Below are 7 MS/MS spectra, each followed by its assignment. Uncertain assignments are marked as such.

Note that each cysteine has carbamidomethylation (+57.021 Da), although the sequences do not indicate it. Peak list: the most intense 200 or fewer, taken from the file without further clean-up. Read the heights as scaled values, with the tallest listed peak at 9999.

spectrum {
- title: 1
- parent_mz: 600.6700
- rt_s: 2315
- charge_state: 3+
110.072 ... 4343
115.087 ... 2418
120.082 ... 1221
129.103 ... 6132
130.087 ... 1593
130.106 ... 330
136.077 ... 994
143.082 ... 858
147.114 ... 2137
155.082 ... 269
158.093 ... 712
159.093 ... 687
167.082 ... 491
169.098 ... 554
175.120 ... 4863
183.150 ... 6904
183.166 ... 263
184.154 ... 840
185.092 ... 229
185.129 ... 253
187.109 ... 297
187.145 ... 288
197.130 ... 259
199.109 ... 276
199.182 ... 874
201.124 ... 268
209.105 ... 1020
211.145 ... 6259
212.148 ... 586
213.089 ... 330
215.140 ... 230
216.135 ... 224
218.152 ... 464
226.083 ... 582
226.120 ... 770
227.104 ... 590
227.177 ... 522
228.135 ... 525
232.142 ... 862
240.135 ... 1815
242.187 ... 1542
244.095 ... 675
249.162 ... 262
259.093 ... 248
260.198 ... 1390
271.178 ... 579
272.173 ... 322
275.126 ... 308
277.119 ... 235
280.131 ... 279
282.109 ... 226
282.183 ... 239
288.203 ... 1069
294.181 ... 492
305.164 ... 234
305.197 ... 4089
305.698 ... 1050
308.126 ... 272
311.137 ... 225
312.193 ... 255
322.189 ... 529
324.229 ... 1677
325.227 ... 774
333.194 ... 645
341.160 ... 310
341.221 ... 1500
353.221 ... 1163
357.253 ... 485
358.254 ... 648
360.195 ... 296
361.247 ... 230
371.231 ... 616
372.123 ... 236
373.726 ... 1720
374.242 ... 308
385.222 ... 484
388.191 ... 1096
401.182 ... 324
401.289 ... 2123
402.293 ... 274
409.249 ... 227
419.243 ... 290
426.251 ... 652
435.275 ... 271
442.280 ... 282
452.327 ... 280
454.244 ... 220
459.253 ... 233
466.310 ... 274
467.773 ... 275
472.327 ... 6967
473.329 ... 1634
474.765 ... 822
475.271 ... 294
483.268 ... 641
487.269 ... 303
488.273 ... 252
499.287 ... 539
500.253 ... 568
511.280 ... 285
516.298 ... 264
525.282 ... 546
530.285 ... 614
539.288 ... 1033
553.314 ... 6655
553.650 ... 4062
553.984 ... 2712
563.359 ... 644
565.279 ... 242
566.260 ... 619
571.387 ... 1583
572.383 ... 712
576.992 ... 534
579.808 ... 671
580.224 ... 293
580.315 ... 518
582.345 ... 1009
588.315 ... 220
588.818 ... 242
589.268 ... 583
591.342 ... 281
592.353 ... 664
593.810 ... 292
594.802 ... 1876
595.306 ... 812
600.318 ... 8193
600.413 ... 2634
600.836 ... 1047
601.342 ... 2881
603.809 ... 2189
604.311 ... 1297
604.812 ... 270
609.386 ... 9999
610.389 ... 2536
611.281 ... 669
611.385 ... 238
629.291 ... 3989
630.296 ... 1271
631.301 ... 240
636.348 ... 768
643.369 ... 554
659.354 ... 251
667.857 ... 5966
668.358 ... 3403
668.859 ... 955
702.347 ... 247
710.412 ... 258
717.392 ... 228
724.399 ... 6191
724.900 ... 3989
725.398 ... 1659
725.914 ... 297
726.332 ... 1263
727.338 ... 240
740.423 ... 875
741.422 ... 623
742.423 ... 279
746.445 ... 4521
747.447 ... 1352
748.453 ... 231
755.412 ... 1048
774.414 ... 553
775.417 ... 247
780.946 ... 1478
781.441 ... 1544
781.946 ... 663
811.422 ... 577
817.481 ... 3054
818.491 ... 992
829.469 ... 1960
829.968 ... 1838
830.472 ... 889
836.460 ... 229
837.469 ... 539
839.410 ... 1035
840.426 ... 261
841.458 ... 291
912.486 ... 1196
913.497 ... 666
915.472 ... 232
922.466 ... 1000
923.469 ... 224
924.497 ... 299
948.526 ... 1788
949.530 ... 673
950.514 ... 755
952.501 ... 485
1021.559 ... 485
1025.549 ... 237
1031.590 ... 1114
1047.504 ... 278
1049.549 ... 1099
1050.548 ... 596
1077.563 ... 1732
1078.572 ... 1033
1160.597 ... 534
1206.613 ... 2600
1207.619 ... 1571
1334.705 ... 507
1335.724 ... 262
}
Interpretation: AAPLLKEEMAHHALLR - 99%
Precursor mass error: +0.3 ppm
Bond coverage: 15 of 15
Source protein: Ecto-ADP-ribosyltransferase 5 (ART5, Q96L15)
Location: 50-65
Neutral mass: 1798.988 Da
Fragment assignments: {"110.072": "imm H", "115.087": "a2", "143.082": "b2", "158.093": "y1-NH3", "169.098": "int. AP", "175.120": "y1", "183.150": "int. PL-CO", "184.154": "int. PL-CO M+1", "185.129": "int. AL", "199.182": "int. LL-CO", "209.105": "int. AH", "211.145": "int. PL", "212.148": "int. PL M+1", "227.177": "int. LL", "240.135": "b3", "242.187": "int. LK", "259.093": "int. EE", "271.178": "y2-NH3", "275.126": "int. HH", "282.183": "int. APL", "288.203": "y2", "305.197": "y5++", "305.698": "y5++ M+1", "322.189": "int. HAL", "324.229": "int. PLL", "325.227": "a4", "353.221": "b4", "371.231": "int. LKE", "373.726": "y6++", "401.289": "y3", "402.293": "y3 M+1", "409.249": "y7++", "435.275": "int. HALL", "452.327": "int. PLLK", "472.327": "y4", "473.329": "y4 M+1", "474.765": "y8++", "475.271": "y8++ M+1", "530.285": "y9-H2O++", "539.288": "y9++", "553.314": "y14+++", "553.650": "y14+++ M+1", "553.984": "y14+++ M+2", "576.992": "y15+++", "594.802": "y10-H2O++", "595.306": "y10-H2O++ M+1", "603.809": "y10++", "604.311": "y10++ M+1", "604.812": "y10++ M+2", "609.386": "y5", "610.389": "y5 M+1", "667.857": "y11++", "668.358": "y11++ M+1", "668.859": "y11++ M+2", "710.412": "int. PLLKEE", "724.399": "y12++", "724.900": "y12++ M+1", "725.398": "y12++ M+2", "746.445": "y6", "747.447": "y6 M+1", "748.453": "y6 M+2", "780.946": "y13++", "781.441": "y13++ M+1", "781.946": "y13++ M+2", "817.481": "y7", "818.491": "y7 M+1", "829.469": "y14++", "829.968": "y14++ M+1", "830.472": "y14++ M+2", "948.526": "y8", "949.530": "y8 M+1", "1077.563": "y9", "1078.572": "y9 M+1", "1206.613": "y10", "1207.619": "y10 M+1", "1334.705": "y11"}

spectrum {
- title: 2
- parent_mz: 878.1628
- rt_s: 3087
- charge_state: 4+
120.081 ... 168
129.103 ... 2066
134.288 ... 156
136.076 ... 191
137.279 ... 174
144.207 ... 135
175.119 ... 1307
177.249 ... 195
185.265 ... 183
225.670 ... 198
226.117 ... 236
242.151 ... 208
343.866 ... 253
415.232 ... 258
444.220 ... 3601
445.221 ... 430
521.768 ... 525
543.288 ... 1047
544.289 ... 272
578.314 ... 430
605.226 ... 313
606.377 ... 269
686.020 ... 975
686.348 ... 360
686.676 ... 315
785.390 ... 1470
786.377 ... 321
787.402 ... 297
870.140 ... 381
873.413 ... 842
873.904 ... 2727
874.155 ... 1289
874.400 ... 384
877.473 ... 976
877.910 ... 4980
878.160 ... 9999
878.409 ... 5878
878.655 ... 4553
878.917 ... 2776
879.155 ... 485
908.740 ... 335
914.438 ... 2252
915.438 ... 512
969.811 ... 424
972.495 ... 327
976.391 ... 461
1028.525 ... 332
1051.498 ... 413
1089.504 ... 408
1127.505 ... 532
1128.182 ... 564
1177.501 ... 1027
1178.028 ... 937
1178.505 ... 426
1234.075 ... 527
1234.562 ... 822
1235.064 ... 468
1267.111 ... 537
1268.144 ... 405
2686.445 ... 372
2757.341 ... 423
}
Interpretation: KDDMDEEISIYDGRWEIEELKENQVPGDR with an M+1 precursor - 90%
Bond coverage: 10 of 28
Source protein: Calmegin (CLGN, O14967)
Location: 81-109
Neutral mass: 3508.622 Da (M+1 peak)
Fragment assignments: {"136.076": "imm Y", "175.119": "y1", "226.117": "b2-H2O", "444.220": "y4", "445.221": "y4 M+1", "521.768": "y9++", "543.288": "y5", "544.289": "y5 M+1", "578.314": "y10++", "605.226": "b5", "785.390": "y7", "873.413": "parent-H2O++++", "877.910": "parent++++", "878.160": "parent++++ M+1", "878.409": "parent++++ M+2", "878.655": "parent++++ M+3", "908.740": "b22+++", "914.438": "y8", "915.438": "y8 M+1", "976.391": "b8", "1127.505": "y28+++", "1177.501": "b19++", "1234.075": "b20++", "1267.111": "y21++", "2757.341": "y23-H2O"}

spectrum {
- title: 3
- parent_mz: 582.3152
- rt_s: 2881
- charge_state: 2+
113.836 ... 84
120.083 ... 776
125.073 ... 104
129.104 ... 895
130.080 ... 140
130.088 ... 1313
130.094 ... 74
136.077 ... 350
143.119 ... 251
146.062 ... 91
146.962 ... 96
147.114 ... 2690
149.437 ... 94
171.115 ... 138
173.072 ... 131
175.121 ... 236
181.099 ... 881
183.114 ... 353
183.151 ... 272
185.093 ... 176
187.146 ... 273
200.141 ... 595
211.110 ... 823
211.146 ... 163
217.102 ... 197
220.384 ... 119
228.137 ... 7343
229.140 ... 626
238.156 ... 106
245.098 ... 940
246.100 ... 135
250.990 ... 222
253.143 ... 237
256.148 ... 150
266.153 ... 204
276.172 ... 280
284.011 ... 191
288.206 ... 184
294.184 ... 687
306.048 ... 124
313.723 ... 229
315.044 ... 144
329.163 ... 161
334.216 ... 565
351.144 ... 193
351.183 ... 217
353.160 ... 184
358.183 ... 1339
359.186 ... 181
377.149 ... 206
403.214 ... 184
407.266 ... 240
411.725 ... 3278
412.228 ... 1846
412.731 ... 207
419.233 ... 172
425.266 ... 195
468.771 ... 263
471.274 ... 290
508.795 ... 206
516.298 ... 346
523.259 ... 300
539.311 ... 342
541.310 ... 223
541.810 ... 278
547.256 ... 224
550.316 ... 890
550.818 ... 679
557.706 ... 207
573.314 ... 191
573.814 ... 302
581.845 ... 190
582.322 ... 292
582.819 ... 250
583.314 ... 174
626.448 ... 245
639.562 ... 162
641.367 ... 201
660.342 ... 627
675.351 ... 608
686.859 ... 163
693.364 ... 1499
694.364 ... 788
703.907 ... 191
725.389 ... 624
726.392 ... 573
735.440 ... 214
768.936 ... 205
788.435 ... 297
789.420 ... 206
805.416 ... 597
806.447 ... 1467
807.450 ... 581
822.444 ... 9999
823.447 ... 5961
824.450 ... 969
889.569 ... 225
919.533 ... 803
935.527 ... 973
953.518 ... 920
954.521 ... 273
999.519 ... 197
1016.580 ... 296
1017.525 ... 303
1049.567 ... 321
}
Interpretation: LNIPWNHIR with an M+1 precursor - 90%
Bond coverage: 8 of 8
Source protein: L-aminoadipate-semialdehyde dehydrogenase-phosphopantetheinyl transferase (AASDHPPT, Q9NRN7)
Location: 75-83
Neutral mass: 1162.616 Da (M+1 peak)
Fragment assignments: {"175.121": "y1", "183.151": "int. IP-CO", "200.141": "a2", "211.110": "b2-NH3", "211.146": "int. IP", "228.137": "b2", "229.140": "b2 M+1", "288.206": "y2", "403.214": "y6-NH3++", "411.725": "y6++", "412.228": "y6++ M+1", "412.731": "y6++ M+2", "425.266": "y3", "539.311": "y4", "573.314": "parent-NH3++", "573.814": "parent-NH3++ M+1", "725.389": "y5", "726.392": "y5 M+1", "805.416": "y6-NH3", "822.444": "y6", "823.447": "y6 M+1", "824.450": "y6 M+2", "935.527": "y7", "1049.567": "y8"}

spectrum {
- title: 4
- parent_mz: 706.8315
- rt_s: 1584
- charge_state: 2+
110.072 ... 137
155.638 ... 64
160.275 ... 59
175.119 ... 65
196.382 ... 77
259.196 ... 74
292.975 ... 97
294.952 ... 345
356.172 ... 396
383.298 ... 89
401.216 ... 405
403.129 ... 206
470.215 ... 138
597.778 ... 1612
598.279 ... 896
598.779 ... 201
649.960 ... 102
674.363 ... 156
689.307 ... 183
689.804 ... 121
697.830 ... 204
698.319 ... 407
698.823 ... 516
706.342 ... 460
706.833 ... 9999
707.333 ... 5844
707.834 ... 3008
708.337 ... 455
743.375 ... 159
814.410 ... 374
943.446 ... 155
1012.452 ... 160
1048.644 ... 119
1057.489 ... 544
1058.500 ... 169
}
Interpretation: AFHNEAQVN[Deamidated]PER - 70%; AFHNEAQ[Deamidated]VNPER - 30%
Source protein: T-complex protein 1 subunit alpha (TCP1, P17987)
Location: 469-480
Neutral mass: 1411.648 Da
Fragment assignments for the first candidate: {"110.072": "imm H", "175.119": "y1", "356.172": "b3", "401.216": "y3", "470.215": "b4", "597.778": "y10++", "598.279": "y10++ M+1", "598.779": "y10++ M+2", "697.830": "parent-H2O++", "698.319": "parent-NH3++", "698.823": "parent-NH3++ M+1", "706.833": "parent++", "707.333": "parent++ M+1", "707.834": "parent++ M+2", "708.337": "parent++ M+3", "743.375": "y6", "814.410": "y7", "943.446": "y8", "1012.452": "b9", "1057.489": "y9", "1058.500": "y9 M+1"}

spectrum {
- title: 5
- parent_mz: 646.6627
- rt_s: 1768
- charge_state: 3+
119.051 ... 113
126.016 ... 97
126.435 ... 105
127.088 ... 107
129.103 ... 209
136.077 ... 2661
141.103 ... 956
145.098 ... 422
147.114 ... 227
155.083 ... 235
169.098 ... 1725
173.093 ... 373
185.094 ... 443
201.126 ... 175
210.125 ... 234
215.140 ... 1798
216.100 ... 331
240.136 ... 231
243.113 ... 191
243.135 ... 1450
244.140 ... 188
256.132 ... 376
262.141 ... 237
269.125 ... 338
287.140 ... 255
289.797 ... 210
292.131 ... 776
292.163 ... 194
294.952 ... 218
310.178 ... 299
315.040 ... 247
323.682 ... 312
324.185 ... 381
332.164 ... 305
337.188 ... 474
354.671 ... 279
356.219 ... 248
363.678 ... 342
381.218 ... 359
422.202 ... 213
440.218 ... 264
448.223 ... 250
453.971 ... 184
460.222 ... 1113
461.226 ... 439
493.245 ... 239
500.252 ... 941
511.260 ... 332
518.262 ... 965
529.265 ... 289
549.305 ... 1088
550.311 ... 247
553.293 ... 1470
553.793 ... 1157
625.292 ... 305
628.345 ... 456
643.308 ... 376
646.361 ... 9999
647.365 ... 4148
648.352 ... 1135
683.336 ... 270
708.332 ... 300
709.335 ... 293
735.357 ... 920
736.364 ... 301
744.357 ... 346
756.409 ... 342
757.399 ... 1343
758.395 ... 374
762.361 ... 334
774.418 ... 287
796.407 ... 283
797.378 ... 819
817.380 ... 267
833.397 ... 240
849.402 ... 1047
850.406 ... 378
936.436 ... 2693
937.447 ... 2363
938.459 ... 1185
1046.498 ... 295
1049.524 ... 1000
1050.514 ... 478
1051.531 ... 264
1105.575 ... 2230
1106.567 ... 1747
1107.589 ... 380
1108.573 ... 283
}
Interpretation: ATTTTANTAPAYQPPAAYK - 99%
Precursor mass error: +6.8 ppm
Bond coverage: 9 of 18
Source protein: Claudin-14 (CLDN14, O95500)
Location: 200-218
Neutral mass: 1936.966 Da
Fragment assignments: {"129.103": "y1-H2O", "136.077": "imm Y", "145.098": "a2", "147.114": "y1", "155.083": "b2-H2O", "173.093": "b2", "240.136": "int. APA", "256.132": "b3-H2O", "310.178": "y2", "323.682": "y6++", "332.164": "int. PAY", "337.188": "int. PPAA", "381.218": "y3", "460.222": "int. PAYQ", "461.226": "int. PAYQ M+1", "500.252": "int. PPAAY", "529.265": "b6-H2O", "549.305": "y5", "550.311": "y5 M+1", "553.293": "y10++", "553.793": "y10++ M+1", "643.308": "b7-H2O", "744.357": "b8-H2O", "757.399": "y7-NH3", "758.395": "y7-NH3 M+1", "762.361": "b8", "774.418": "y7", "833.397": "b9", "1105.575": "y10"}

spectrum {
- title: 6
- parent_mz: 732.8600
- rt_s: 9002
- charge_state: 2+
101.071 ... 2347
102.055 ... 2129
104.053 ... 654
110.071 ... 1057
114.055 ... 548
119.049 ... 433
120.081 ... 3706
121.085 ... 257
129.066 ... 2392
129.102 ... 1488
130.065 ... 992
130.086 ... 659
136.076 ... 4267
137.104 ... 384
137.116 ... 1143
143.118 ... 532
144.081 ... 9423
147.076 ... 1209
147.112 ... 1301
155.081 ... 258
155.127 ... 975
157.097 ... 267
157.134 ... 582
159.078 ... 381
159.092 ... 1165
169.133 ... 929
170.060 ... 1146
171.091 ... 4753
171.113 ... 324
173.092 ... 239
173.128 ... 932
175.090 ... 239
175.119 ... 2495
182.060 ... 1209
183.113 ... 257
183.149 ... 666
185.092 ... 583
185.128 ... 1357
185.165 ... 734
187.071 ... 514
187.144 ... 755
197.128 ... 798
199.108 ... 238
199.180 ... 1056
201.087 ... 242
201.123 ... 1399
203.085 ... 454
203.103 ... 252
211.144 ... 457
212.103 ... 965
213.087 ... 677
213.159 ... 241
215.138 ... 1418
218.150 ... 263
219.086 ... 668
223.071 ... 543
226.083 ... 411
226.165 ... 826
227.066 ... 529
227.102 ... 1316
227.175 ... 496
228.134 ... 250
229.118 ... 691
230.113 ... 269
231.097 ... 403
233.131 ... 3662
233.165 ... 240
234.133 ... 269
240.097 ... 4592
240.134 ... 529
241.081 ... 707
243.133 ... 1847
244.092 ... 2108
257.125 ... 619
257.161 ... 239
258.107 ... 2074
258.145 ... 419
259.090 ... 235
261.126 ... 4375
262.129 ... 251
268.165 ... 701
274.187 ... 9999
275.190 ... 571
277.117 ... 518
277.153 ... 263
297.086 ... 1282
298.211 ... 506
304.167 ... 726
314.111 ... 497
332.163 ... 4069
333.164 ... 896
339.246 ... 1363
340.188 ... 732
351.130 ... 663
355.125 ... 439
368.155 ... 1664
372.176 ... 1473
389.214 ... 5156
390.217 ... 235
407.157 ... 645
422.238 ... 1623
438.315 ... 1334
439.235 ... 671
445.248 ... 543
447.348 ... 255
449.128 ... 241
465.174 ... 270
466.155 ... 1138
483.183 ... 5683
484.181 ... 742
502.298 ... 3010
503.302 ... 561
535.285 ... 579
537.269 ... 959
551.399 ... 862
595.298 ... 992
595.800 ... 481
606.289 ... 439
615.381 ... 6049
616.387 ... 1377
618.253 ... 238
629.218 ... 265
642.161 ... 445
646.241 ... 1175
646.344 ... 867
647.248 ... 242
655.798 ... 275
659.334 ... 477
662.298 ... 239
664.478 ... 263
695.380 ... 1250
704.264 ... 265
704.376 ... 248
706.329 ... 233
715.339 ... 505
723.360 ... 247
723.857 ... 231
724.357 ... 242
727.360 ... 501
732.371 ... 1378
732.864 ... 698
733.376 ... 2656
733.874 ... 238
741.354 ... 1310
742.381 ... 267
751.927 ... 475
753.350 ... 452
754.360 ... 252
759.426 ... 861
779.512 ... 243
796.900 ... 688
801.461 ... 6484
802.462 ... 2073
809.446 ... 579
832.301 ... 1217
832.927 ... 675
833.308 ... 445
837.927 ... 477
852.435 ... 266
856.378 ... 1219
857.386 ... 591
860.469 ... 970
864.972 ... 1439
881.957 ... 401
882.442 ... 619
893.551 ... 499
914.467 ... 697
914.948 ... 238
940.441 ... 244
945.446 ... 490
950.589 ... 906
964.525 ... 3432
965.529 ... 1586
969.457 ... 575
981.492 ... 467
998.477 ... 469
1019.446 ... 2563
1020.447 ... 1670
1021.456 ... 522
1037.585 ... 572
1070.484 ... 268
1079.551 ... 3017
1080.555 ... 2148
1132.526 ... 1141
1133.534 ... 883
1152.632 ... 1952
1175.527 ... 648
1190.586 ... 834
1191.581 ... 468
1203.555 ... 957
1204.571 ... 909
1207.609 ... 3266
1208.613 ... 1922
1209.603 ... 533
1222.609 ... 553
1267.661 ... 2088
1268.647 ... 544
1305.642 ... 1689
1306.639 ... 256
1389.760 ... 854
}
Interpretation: Q[Deamidated]QQDYWLIDVR - 85%; QQ[Deamidated]QDYWLIDVR - 15%
Precursor mass error: +0.7 ppm
Bond coverage: 9 of 10
Source protein: Aminopeptidase N (ANPEP, P15144)
Location: 596-606
Neutral mass: 1463.705 Da
Fragment assignments for the first candidate: {"101.071": "imm Q", "102.055": "a1", "136.076": "imm Y", "159.092": "imm W", "175.119": "y1", "230.113": "a2", "240.097": "b2-H2O", "241.081": "b2-NH3", "257.161": "y2-NH3", "258.107": "b2", "274.187": "y2", "275.190": "y2 M+1", "368.155": "b3-H2O", "389.214": "y3", "390.217": "y3 M+1", "407.157": "int. QDY", "465.174": "int. DYW", "483.183": "b4-H2O", "502.298": "y4", "503.302": "y4 M+1", "595.298": "y9-H2O++", "595.800": "y9-H2O++ M+1", "615.381": "y5", "616.387": "y5 M+1", "646.241": "b5-H2O", "647.248": "b5-H2O M+1", "659.334": "y10-H2O++", "732.864": "parent++", "801.461": "y6", "802.462": "y6 M+1", "964.525": "y7", "965.529": "y7 M+1", "1079.551": "y8", "1080.555": "y8 M+1", "1190.586": "y9-NH3", "1191.581": "y9-NH3 M+1", "1207.609": "y9", "1208.613": "y9 M+1"}

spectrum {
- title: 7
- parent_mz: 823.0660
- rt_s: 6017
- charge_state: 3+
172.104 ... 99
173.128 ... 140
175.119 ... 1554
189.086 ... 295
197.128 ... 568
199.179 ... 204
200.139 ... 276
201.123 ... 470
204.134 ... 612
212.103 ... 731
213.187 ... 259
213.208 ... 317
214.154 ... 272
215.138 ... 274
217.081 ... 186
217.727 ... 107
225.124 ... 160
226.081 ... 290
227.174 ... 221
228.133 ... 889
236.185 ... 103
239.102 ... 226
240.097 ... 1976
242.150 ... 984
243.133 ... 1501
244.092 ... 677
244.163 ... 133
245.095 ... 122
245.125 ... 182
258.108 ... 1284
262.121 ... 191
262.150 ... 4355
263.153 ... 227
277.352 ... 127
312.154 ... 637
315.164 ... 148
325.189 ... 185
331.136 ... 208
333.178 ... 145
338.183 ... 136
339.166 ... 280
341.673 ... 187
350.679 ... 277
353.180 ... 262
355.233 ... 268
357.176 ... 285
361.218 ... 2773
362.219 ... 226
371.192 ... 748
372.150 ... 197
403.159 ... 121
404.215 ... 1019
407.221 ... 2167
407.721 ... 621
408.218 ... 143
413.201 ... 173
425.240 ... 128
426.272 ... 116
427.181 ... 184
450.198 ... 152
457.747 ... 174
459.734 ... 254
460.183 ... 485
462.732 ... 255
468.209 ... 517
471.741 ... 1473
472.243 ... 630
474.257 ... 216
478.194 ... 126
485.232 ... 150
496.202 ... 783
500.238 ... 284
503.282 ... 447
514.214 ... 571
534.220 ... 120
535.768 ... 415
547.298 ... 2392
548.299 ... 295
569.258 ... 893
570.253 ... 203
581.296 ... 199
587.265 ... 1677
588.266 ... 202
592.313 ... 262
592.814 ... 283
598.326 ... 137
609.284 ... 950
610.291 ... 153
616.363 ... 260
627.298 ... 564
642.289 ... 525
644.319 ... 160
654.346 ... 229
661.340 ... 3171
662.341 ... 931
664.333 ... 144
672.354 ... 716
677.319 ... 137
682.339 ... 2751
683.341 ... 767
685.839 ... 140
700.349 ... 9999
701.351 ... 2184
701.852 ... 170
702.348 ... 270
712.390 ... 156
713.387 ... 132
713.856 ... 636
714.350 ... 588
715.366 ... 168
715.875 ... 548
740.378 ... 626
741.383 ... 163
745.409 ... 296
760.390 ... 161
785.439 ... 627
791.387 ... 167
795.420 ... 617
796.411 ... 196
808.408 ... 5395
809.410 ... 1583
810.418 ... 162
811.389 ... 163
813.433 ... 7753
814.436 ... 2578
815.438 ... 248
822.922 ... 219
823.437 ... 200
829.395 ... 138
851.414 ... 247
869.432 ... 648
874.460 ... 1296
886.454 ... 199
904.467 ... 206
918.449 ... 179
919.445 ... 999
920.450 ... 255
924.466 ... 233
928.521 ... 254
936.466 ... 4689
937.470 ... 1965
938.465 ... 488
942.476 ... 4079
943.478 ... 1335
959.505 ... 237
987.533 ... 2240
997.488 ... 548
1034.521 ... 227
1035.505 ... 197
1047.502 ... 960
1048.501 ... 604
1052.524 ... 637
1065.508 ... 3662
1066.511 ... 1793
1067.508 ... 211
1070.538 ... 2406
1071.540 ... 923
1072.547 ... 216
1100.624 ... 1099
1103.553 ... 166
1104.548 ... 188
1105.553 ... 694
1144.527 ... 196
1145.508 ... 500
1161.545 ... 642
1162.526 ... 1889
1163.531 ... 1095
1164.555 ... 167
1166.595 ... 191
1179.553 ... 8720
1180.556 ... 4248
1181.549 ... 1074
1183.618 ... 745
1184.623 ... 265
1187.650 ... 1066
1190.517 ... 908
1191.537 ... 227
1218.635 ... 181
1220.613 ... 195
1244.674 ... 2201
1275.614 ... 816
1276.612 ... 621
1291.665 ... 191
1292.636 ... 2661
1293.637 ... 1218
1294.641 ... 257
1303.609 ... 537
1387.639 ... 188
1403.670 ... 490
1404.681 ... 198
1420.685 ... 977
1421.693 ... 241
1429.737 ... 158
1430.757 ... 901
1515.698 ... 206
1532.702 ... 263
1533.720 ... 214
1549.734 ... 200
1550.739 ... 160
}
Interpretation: [Acetyl]-M[Oxidation]LNTSSLLEQLNEQFNWVSR - 99%
Precursor mass error: -3.5 ppm
Bond coverage: 12 of 19
Source protein: Clusterin (CLU, P10909)
Location: 352-371
Neutral mass: 2466.176 Da
Fragment assignments: {"175.119": "y1", "245.125": "y2-NH3", "262.150": "y2", "263.153": "y2 M+1", "339.166": "int. LNE-H2O", "353.180": "b3-CH4SO", "357.176": "int. LNE", "361.218": "y3", "362.219": "y3 M+1", "371.192": "int. LEQ", "372.150": "int. NEQ", "459.734": "y7-H2O++", "485.232": "int. EQLN", "547.298": "y4", "548.299": "y4 M+1", "644.319": "y5-NH3", "661.340": "y5", "662.341": "y5 M+1", "791.387": "y6-NH3", "808.408": "y6", "809.410": "y6 M+1", "810.418": "y6 M+2", "918.449": "b8", "919.445": "y7-NH3", "920.450": "y7-NH3 M+1", "936.466": "y7", "937.470": "y7 M+1", "938.465": "y7 M+2", "1047.502": "b9", "1048.501": "b9 M+1", "1065.508": "y8", "1066.511": "y8 M+1", "1067.508": "y8 M+2", "1161.545": "y9-H2O", "1162.526": "y9-NH3", "1163.531": "y9-NH3 M+1", "1179.553": "y9", "1180.556": "y9 M+1", "1181.549": "y9 M+2", "1275.614": "y10-NH3", "1276.612": "y10-NH3 M+1", "1292.636": "y10", "1293.637": "y10 M+1", "1294.641": "y10 M+2", "1403.670": "y11-NH3", "1404.681": "y11-NH3 M+1", "1420.685": "y11", "1421.693": "y11 M+1", "1532.702": "y12-NH3", "1549.734": "y12", "1550.739": "y12 M+1"}

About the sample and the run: The sample material stems from Homo sapiens. Cleaved with trypsin. Fragmentation was carried out by HCD.